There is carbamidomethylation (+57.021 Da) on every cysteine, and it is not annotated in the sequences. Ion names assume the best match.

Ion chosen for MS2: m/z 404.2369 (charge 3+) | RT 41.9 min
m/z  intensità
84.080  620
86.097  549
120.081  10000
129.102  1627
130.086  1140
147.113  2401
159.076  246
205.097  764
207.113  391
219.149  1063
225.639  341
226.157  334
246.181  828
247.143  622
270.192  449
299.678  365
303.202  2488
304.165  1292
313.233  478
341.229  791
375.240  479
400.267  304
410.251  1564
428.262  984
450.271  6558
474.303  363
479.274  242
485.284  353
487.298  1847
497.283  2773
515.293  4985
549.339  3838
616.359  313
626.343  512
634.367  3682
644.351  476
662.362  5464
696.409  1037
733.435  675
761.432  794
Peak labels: 84.080 is imm. K-NH3, 86.097 is imm. L/I, 120.081 is imm. F, 129.102 is y1-H2O, 130.086 is y1-NH3, 147.113 is y1, 159.076 is int. AS, 205.097 is int. FG, 219.149 is int. FV-CO, 225.639 is y4++, 246.181 is y2, 247.143 is int. FV, 270.192 is b2, 303.202 is y3, 304.165 is int. VFG, 313.233 is a3, 341.229 is b3, 400.267 is a4, 410.251 is b4-H2O, 428.262 is b4, 450.271 is y4, 487.298 is a5, 497.283 is b5-H2O, 515.293 is b5, 549.339 is y5, 634.367 is a6, 644.351 is b6-H2O, 662.362 is b6, 696.409 is y6, 733.435 is a7, 761.432 is b7
Interpretation: RLASSFVFGVK
Match confidence: 99%
PTMs: none
Formula: C57H91N15O14
Calculated monoisotopic mass: 1209.6870 Da
Matched intensity: 95%
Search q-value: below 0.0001
Protein: Amine oxidase domain-containing protein (SMACR_02507, A0A8S8ZV60)
Residues: 494-504
Species: Sordaria macrospora
Precursor neutral mass: 1209.689 Da

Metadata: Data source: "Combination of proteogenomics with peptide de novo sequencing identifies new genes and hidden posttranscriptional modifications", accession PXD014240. Organism(s): Sordaria macrospora. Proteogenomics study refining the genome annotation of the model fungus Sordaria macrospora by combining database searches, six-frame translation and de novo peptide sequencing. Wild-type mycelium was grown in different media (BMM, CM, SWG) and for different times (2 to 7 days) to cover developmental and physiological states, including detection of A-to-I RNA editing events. Recorded for this sample: strain: R19027 (wild type); genotype: wild type; genome: PRJNA391581; material: mycelium; time: 7 days; medium: BMM liquid medium; method: trypsin digestion, pH 8. The peptides come from proteins digested with trypsin.